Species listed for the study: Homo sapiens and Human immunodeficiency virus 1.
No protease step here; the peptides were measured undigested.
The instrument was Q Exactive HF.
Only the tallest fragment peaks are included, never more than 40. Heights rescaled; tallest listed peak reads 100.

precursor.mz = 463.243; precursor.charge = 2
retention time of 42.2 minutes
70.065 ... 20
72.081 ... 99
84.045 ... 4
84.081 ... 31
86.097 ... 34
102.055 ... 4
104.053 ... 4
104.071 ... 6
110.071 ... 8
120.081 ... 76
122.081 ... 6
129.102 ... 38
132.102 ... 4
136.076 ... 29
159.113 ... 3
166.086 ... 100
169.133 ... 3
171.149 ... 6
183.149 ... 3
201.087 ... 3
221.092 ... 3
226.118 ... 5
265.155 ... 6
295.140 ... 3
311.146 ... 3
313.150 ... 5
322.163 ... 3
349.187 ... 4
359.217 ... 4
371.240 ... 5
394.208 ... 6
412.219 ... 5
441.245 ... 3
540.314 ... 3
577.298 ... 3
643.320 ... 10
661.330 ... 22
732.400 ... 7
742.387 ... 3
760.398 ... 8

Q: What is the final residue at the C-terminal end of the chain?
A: That is phenylalanine (F).

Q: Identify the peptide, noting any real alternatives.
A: YGKPAGSVF (98%)

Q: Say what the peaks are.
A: 70.07 is immonium P, 72.08 is immonium V, 84.08 is immonium K-NH3, 120.08 is immonium F, 136.08 is immonium Y, 166.09 is y1, 221.09 is b2, 226.12 is int. PAG, 265.16 is y2, 313.15 is int. PAGS, 322.16 is b7-H2O^2, 349.19 is b3, 412.22 is int. PAGSV, 577.30 is y6, 643.32 is b7-H2O, 661.33 is b7, 732.40 is a8, 742.39 is b8-H2O, 760.40 is b8